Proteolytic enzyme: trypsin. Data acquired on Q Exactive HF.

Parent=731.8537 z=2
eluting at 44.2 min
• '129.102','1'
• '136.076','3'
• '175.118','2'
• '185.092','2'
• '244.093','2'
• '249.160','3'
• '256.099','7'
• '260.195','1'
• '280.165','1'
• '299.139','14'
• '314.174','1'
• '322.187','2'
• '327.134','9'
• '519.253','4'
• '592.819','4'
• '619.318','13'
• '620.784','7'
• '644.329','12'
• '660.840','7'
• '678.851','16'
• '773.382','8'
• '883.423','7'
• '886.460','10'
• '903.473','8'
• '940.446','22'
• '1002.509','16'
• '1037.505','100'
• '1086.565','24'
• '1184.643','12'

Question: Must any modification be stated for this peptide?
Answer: None.

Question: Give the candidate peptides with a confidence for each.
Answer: YYVPGTYPAEFR
Estimated confidence: high

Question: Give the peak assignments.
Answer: y1 (175.118); y2 (322.187); y5 (619.318); y7 (883.423); y8 (940.446); y9 (1037.505); y9^2+ (519.253); b2 (327.134); a2 (299.139); Y immonium (136.076)

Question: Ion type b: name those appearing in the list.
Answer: b2.

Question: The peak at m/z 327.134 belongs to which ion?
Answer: Identity of m/z 327.134: b2 - the first 2 residues (YY), charge 1+.

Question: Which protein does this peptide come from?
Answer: Transmembrane 9 superfamily member (CHLRE_12g494350v5, A0A2K3D1S0), residues 21 to 32.